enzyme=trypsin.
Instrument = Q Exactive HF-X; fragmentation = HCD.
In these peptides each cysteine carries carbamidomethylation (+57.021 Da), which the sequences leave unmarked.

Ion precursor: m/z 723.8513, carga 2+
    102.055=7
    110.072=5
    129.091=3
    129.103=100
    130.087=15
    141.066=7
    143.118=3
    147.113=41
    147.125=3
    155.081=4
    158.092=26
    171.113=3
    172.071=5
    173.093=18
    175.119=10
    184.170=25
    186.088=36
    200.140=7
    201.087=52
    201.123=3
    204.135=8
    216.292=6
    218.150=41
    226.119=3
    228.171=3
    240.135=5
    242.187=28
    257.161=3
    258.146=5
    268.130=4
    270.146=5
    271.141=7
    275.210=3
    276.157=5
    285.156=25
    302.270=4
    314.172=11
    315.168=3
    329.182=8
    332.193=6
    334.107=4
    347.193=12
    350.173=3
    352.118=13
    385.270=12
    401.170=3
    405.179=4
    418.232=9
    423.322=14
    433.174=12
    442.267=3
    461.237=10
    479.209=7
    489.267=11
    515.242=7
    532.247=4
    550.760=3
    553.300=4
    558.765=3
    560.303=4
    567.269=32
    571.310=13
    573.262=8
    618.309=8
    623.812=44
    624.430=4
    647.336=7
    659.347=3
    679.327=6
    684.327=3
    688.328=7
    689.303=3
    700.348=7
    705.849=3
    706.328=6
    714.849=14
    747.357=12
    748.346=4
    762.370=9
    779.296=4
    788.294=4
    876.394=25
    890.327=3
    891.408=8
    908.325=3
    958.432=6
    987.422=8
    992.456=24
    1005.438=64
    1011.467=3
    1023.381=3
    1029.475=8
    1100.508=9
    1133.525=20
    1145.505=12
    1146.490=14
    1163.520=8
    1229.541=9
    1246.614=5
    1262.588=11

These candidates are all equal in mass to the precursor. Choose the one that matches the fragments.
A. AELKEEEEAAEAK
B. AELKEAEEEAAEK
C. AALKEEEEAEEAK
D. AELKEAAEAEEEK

The answer is A. Matched b and y ions: 24 for A, 19 for B, 7 for C and 13 for D.

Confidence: very strong
Peaks accounted for:
mz,ion
129.103,y1-18
1005.438,y9
201.087,b2
623.812,y11^2+
218.150,y2
147.113,y1
567.269,y10^2+
242.187,int LK
876.394,y8
1133.525,y10
173.093,a2
130.087,y1-17
714.849,precursor-18^2+
571.310,b5
747.357,y7
347.193,y3
489.267,y5
314.172,b3
418.232,y4
1100.508,b10
618.309,y6
329.182,y3-18
1029.475,b9
987.422,y9-18
200.140,y2-18
688.328,y12^2+
515.242,b9^2+
700.348,b6
102.055,imm. E
679.327,y12-18^2+
958.432,b8
258.146,int KE
1246.614,y11
240.135,int KE-18
553.300,b5-18
550.760,b10^2+
201.123,y2-17
442.267,b4
401.170,int EEAA
1011.467,b9-18